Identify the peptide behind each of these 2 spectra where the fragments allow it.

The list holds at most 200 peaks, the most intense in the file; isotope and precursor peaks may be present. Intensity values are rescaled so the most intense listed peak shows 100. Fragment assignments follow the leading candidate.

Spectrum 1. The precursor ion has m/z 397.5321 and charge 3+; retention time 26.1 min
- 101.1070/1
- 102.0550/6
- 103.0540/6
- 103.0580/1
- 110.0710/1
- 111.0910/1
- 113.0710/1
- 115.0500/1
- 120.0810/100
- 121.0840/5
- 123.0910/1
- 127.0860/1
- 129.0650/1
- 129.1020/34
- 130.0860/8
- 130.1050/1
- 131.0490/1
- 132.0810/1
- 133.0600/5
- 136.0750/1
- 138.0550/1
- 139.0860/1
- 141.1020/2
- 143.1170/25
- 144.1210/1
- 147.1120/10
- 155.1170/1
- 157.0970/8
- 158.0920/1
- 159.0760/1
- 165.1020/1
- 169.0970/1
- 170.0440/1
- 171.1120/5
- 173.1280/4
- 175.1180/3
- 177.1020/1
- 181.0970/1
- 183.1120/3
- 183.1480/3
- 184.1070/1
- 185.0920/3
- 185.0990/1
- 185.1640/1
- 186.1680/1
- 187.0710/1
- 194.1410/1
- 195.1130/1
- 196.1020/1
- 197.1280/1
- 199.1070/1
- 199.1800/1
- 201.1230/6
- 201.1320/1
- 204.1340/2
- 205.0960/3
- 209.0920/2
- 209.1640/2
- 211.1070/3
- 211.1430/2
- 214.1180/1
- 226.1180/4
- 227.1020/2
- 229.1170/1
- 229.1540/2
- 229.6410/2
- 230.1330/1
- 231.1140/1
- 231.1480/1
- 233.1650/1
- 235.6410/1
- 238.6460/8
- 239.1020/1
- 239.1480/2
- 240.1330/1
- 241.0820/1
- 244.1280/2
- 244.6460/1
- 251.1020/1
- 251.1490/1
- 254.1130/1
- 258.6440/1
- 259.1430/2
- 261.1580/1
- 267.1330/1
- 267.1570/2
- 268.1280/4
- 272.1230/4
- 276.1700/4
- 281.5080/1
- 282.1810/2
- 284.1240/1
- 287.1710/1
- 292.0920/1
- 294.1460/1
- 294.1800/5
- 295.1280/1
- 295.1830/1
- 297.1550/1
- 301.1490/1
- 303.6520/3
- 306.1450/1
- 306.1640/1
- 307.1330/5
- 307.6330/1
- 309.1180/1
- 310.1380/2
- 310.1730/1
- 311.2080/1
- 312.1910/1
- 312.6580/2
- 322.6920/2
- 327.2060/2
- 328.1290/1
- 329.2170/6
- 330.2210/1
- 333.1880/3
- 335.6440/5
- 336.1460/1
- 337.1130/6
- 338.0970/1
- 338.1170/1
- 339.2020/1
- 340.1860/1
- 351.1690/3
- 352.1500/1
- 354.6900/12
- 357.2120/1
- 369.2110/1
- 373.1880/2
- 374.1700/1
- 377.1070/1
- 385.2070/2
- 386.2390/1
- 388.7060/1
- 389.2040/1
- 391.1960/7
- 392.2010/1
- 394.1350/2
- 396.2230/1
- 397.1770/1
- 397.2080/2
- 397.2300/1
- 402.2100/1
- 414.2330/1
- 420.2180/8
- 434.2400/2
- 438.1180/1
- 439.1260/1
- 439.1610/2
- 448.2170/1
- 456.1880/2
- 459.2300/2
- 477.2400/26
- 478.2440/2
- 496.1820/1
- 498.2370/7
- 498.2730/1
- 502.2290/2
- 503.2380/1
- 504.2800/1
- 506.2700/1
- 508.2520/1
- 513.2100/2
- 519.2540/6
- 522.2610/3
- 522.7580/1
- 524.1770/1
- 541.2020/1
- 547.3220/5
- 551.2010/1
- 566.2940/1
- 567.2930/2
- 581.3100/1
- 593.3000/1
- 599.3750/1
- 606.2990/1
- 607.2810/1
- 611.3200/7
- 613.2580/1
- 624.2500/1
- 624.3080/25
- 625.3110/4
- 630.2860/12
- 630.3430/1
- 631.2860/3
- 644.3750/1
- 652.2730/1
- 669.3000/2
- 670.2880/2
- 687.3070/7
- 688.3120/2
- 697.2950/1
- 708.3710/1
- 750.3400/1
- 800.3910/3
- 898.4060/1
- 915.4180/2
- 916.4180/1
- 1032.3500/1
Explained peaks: 101.1070 = K immonium, 110.0710 = H immonium, 129.1020 = y1-18, 130.0860 = y1-17, 130.1050 = y1-18+i, 136.0750 = Y immonium, 147.1120 = y1, 211.1070 = b2-17, 244.1280 = y2-18, 307.1330 = y5-17^2, 307.6330 = y5-17^2+i, 335.6440 = y6-17^2, 336.1460 = y6-17^2+i, 373.1880 = b3-18, 374.1700 = b3-17, 391.1960 = b3, 392.2010 = b3+i, 504.2800 = b4, 613.2580 = y5-17, 630.2860 = y5, 631.2860 = y5+i, 669.3000 = y6-18, 687.3070 = y6, 688.3120 = y6+i, 800.3910 = y7
Call: NLYLGH(cam)SSDK (35%)
Measured neutral mass: 1189.574 Da

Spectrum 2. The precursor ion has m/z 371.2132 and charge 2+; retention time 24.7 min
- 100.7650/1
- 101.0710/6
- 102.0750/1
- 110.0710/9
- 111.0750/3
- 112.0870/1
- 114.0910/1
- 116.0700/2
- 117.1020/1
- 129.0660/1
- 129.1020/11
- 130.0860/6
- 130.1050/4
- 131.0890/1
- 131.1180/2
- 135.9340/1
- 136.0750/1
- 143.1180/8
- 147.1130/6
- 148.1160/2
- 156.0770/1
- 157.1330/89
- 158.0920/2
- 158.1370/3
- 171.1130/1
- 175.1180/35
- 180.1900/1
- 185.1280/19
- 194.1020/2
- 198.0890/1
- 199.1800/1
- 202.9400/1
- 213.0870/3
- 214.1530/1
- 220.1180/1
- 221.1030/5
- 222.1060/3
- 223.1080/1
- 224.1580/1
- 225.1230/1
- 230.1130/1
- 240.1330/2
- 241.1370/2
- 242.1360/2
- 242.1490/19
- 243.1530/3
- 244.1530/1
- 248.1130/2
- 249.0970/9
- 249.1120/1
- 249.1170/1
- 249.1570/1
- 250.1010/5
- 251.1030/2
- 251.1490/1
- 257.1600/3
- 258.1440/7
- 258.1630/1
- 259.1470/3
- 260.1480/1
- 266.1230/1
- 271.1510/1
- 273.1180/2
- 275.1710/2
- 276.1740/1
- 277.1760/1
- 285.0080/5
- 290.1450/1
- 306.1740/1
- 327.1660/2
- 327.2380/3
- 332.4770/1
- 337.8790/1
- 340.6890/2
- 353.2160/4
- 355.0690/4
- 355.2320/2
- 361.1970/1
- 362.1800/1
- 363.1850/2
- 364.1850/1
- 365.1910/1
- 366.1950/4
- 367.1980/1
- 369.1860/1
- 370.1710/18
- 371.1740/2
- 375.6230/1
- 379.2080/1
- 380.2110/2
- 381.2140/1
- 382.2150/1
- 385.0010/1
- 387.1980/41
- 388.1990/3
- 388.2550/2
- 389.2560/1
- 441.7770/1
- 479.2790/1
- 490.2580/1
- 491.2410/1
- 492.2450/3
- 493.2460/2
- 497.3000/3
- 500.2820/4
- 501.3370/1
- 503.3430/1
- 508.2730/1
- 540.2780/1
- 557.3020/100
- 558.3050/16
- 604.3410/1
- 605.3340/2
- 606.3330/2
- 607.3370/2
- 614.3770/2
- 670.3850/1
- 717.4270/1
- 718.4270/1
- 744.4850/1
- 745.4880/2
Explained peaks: 101.0710 = int AG-28, 102.0750 = int AG-28+i, 112.0870 = R-17 immonium, 129.0660 = int AG, 143.1180 = int GI-28, 157.1330 = a2, 158.0920 = y1-17, 158.1370 = a2+i, 171.1130 = int GI, 175.1180 = y1, 185.1280 = b2, 213.0870 = int PD, 214.1530 = a3, 242.1490 = b3, 243.1530 = b3+i, 273.1180 = y2-17, 290.1450 = y2, 327.2380 = a4, 355.2320 = b4, 369.1860 = y3-18, 387.1980 = y3, 388.1990 = y3+i, 500.2820 = y4, 540.2780 = y5-17, 557.3020 = y5, 558.3050 = y5+i
Call: LAGIPDR (80%); ALGLDPR (5%)
Different peptides fit this precursor.
Measured neutral mass: 740.412 Da

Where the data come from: Digestion of the proteins employed trypsin. Acquisition instrument: Q Exactive HF-X.